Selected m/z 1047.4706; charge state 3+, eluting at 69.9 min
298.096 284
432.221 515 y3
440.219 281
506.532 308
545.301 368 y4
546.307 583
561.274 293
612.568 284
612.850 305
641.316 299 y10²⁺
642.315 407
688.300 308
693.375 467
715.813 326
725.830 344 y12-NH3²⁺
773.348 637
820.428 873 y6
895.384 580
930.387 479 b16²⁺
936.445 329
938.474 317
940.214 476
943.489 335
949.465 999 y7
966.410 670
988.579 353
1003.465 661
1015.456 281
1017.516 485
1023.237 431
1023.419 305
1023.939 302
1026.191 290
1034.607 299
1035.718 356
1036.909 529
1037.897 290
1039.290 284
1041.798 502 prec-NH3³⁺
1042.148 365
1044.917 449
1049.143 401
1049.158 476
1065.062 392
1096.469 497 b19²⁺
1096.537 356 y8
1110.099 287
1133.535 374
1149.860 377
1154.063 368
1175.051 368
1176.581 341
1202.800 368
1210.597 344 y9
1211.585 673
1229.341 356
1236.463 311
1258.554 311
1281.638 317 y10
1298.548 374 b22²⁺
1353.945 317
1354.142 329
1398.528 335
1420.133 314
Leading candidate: (cam)-FTLDC(cam)THPVEDGIMDAANFEQFLQER - 0.20; else FTLDC(cam)THPVEDGIM(cam)DAANFEQFLQER - 0.10; else something else - 0.70
Observed mass: 3139.390 Da

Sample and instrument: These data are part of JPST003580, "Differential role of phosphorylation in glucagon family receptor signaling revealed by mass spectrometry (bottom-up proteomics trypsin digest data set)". The sample originates from Homo sapiens. Sample conditions: strain: FreeStyle 293-F; material: cells; treatment: vehicle (DMSO); time: 10 min. Proteolysis was carried out with trypsin.